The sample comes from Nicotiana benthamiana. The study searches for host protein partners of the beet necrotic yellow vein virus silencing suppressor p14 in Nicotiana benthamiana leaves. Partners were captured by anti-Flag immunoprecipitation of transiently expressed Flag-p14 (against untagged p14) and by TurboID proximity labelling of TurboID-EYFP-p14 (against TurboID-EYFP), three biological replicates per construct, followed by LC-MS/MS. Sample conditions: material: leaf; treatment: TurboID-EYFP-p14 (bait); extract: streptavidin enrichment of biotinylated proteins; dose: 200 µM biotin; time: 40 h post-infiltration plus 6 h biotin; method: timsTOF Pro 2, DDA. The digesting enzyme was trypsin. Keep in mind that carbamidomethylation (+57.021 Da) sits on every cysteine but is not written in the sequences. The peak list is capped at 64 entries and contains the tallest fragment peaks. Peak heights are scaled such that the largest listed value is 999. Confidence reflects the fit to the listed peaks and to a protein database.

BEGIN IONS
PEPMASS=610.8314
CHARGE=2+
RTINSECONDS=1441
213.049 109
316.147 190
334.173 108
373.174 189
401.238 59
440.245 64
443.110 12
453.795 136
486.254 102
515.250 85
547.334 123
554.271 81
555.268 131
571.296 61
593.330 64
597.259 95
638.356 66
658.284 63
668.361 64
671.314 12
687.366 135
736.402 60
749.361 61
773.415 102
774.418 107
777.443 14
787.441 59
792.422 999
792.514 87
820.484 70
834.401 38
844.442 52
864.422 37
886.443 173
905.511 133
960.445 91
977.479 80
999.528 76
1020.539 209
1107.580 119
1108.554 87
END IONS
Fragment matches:
547.334 → y5+
792.422 → y8+
905.511 → y9+
1020.539 → y10+
1107.580 → y11+
316.147 → b3+
486.254 → b5+
774.418 → y8-H2O+
555.268 → b6-H2O+
999.528 → b10-H2O+
373.174 → SDIG internal
401.238 → STIV internal
Candidate: ISDIGSTIVMGK
How sure: almost certain
Runners-up: n/a
Monoisotopic mass: 1219.6482 Da
Backbone bonds with an ion: 6 of 11
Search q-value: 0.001
Precursor neutral mass: 1219.648 Da